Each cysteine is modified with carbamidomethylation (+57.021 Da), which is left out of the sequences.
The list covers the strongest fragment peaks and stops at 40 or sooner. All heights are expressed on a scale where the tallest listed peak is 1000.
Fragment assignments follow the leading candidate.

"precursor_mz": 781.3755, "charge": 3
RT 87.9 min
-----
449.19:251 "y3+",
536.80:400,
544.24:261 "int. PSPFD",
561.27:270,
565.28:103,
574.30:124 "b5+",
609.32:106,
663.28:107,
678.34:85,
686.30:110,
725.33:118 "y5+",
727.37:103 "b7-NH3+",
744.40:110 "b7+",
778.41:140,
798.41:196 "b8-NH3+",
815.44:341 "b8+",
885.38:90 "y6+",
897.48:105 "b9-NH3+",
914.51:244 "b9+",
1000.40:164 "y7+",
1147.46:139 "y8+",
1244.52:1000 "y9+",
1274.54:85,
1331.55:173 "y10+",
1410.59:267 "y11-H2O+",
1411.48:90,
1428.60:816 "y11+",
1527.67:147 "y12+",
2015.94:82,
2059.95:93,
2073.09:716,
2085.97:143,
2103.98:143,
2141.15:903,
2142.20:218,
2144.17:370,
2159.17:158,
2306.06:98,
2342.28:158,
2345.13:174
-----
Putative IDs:
#1 FLQNALGAVPSPFDCYLCNR: high, 95%
Formula: C104H156N28O30S2; Monoisotopic mass: 2341.0984 Da; Share of listed intensity explained: 49%; Neutral mass: 2341.105 Da; Order not fixed by the main ion series: F1-A5, L6-G7, Y16-L17, C18-R20

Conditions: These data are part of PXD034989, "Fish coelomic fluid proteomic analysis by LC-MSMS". The digesting enzyme was trypsin. The instrument was timsTOF Pro.